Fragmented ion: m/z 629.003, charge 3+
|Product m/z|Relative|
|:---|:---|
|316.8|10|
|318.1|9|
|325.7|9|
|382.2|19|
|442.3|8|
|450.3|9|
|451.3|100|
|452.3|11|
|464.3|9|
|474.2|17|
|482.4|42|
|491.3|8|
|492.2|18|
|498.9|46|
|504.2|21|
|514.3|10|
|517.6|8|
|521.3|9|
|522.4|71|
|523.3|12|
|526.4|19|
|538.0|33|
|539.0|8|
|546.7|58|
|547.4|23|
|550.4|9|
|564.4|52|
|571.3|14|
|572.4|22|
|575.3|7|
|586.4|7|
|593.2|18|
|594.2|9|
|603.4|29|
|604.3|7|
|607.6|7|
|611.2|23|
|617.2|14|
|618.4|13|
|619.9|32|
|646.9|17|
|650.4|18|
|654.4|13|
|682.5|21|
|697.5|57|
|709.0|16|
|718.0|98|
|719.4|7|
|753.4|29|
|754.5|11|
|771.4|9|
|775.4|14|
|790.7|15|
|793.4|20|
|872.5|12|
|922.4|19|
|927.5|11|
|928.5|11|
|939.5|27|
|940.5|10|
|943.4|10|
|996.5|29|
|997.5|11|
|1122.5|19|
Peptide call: SSMSVTSLEAELQAK(tmtpro) (prob. 99%)
Chemical formula: C73[13C]7H138N18[15N]2O29S; Backbone bonds with an ion: 10 of 14; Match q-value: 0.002; From protein: Sideroflexin-1 (SFXN1, Q9H9B4); Residues: 291-305; Species: Homo sapiens
What each peak is: y1 at 451.3; y2 at 522.4; y3 at 650.4; y3²⁺ at 325.7; y6²⁺ at 482.4; y7²⁺ at 546.7; y8²⁺ at 603.4; y9²⁺ at 646.9; y10²⁺ at 697.5; y12²⁺ at 790.7; b5 at 492.2; b6 at 593.2; b8 at 793.4; b9 at 922.4; b11 at 1122.5; b13²⁺ at 682.5; b14²⁺ at 718.0; b5-H2O at 474.2; b6-H2O at 575.3; b14-H2O²⁺ at 709.0; y1 isotope at 452.3; y2 isotope at 523.3; b6 isotope at 594.2

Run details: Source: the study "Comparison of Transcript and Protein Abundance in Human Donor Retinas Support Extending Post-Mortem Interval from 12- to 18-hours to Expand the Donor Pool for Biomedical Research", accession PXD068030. Sample source (organism): Homo sapiens. Peptides were generated by digestion with trypsin. Measured on Orbitrap Eclipse (CID). The fragment scans are low resolution (about ±0.5 m/z).